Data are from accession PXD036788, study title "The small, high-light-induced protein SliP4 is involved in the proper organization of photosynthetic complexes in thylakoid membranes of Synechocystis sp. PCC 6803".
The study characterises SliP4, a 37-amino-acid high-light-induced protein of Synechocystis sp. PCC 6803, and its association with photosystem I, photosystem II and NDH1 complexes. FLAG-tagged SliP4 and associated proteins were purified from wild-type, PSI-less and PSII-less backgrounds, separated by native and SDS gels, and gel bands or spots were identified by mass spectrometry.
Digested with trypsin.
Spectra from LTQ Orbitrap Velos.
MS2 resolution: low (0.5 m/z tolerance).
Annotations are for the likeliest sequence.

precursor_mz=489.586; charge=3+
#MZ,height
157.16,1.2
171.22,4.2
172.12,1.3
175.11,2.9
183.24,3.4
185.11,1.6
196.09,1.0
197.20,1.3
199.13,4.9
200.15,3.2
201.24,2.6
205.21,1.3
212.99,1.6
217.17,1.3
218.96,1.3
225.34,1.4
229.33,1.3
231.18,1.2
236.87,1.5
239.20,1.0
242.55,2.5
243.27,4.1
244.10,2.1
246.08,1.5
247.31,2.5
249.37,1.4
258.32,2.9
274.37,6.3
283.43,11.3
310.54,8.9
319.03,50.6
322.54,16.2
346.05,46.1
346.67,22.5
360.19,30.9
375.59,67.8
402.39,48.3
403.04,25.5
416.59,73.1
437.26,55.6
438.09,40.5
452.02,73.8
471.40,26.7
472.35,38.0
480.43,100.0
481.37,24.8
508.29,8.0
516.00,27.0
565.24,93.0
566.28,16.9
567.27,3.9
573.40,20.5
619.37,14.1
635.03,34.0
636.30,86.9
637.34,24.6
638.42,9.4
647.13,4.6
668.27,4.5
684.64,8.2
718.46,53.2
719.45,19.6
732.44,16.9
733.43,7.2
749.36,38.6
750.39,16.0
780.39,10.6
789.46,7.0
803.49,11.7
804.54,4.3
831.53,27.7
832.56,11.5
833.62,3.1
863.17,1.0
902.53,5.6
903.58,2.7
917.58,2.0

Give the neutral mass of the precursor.
1465.736 Da, calculated as (m/z − 1.00728) × 3.

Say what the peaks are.
480.43,y_8^2
565.24,y_4
636.30,y_5
452.02,b_9^2
416.59,b_8^2
375.59,y_6^2
437.26,y_3
718.46,b_7
749.36,y_6
635.03,y_11^2
360.19,b_7^2
831.53,b_8
516.00,b_10^2
471.40,y_8-18^2
637.34,y_5 M+1
573.40,b_11^2
719.45,b_7 M+1
566.28,y_4 M+1
750.39,y_6 M+1
619.37,y_5-17
832.56,b_8 M+1
283.43,y_4^2
684.64,y_12^2
508.29,b_5
902.53,b_9
199.13,b_2
647.13,b_12^2
171.22,a_2
175.11,y_1
903.58,b_9 M+1

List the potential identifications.
VVGHDPILAQDM(+15.99)R
Reliability: near certain
Next best: none

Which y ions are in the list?
y1, y3, y4, y5, y6, y8, y11 and y12.

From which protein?
NAD(P)H-quinone oxidoreductase chain 5 (ndhF, Q55429), residues 370 to 382.